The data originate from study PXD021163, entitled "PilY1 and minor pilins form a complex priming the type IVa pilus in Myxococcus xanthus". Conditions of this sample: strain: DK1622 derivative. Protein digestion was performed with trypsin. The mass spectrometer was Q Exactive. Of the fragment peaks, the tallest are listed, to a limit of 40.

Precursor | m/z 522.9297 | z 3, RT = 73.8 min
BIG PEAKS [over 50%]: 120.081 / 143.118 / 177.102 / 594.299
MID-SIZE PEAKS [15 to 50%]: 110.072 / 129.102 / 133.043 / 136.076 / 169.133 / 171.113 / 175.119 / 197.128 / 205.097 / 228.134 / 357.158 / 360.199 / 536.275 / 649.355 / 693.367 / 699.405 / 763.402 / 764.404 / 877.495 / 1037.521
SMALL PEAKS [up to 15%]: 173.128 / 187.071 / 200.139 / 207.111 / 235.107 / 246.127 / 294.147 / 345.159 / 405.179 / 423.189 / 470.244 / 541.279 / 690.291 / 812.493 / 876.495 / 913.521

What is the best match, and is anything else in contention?
GFEPVC[Carbamidomethyl]LAVAYGQR
Probability correct: 99%

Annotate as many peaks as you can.
  177.10 a2
  120.08 immonium F
  594.30 y5
  143.12 internal AV-CO
  693.37 y6
  136.08 immonium Y
  205.10 b2
  360.20 y3
  175.12 y1
  169.13 internal PV-CO
  764.40 y7
  171.11 internal AV
  133.04 immonium C(cam)
  357.16 internal PVC[Carbamidomethyl]
  197.13 internal PV
  1037.52 y9
  877.50 y8
  541.28 internal PVC[Carbamidomethyl]LA
  235.11 internal AY
  690.29 b6
  345.16 internal C[Carbamidomethyl]LA
  470.24 internal PVC[Carbamidomethyl]L
  207.11 internal AY-CO

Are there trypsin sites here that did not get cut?
Zero.

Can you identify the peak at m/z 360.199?
Ion: y3. m/z: 360.199. Corresponds to the last 3 residues (GQR), charge 1+.